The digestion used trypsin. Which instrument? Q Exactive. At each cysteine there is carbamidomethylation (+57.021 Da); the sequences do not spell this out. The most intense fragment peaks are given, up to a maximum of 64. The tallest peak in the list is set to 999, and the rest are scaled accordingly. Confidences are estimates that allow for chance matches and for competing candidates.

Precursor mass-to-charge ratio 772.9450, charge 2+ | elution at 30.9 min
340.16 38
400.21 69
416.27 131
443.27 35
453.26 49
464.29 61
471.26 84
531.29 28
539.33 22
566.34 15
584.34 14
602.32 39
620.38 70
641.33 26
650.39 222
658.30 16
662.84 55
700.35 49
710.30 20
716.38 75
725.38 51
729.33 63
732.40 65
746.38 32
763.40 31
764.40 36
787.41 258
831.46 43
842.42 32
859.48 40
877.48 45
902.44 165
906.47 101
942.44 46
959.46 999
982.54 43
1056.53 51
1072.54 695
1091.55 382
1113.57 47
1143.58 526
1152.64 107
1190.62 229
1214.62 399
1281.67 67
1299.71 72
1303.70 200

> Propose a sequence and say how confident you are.
KILVGQGNDGVAFVK
Chance of being right: 99%

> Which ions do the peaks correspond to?
y4 at 464.29, y6 at 620.38, y9 at 906.47, b10 at 982.54, y11 at 1091.55, b12 at 1152.64, y12 at 1190.62, b13 at 1299.71, y13 at 1303.70

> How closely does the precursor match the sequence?
With a calculated m/z of 772.9434, the error comes to +2.1 ppm.

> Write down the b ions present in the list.
b10, b12 and b13.

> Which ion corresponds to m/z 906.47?
That peak, m/z 906.47, is y9: the last 9 residues (GNDGVAFVK), charge 1+.